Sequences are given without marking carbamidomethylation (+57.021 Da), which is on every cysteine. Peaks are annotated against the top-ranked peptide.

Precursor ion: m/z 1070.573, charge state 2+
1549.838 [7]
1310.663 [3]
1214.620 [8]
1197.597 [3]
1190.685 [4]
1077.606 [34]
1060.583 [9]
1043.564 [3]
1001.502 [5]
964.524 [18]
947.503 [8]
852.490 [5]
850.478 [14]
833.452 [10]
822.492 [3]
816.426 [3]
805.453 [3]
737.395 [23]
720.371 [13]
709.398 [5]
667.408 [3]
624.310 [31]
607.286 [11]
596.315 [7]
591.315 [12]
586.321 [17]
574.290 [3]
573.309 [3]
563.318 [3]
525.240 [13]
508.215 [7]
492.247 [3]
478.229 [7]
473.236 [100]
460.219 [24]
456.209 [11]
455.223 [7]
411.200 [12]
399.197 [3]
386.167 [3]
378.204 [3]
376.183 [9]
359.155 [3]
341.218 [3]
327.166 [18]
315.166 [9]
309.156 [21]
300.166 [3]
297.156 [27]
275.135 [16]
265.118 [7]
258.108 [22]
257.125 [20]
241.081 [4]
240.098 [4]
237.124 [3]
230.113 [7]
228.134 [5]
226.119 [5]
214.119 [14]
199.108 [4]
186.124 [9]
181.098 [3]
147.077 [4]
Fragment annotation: y_1 147.08, y_2 275.14, y_3 376.18, y_4 473.24, y_5 586.32, y_14 1549.84, b_2 214.12, b_3 315.17, b_4 478.23, b_5 591.32, b_7 816.43, b_9 1001.50, b_11 1214.62, y_2-H2O 257.13, y_2-NH3 258.11, y_3-NH3 359.16, y_4-H2O 455.22, y_4-NH3 456.21, b_3-H2O 297.16, b_4-H2O 460.22, b_5-H2O 573.31, b_5-NH3 574.29, b_11-NH3 1197.60, a_2 186.12, a_5 563.32, internal-PT-H2O 181.10, internal-PT 199.11, internal-PQ 226.12, internal-LN 228.13, internal-TQ 230.11, internal-TY-CO 237.12, internal-TY 265.12, internal-PTQ-H2O 309.16, internal-PTQ 327.17, internal-LLN 341.22, internal-TYL 378.20, internal-GQNV 399.20, internal-PQGQ 411.20, internal-PQGQN 525.24, internal-PQGQNV 624.31
Peptide: NVTYLPQGQNVLLNLPTQQ - 0.99
Modified residues: none
Formula: C95H154N26O30
Bond coverage: 12 of 18
Taxon: Trichoplusia ni
Precursor neutral mass: 2139.131 Da
Residues whose order the peaks leave open: N1-V2, P6-Q7, G8-Q9, N10-V11, L12-N14

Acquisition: The study covers Spodoptera frugiperda and Trichoplusia ni. The sample: strain: High Five; material: cells; extract: tryptic peptides, high pH reversed-phase prefractionated; method: MaxQuant Andromeda peak list, HCD FTMS. Protease: trypsin. Charge deconvolution was applied to those fragments whose charge was readable.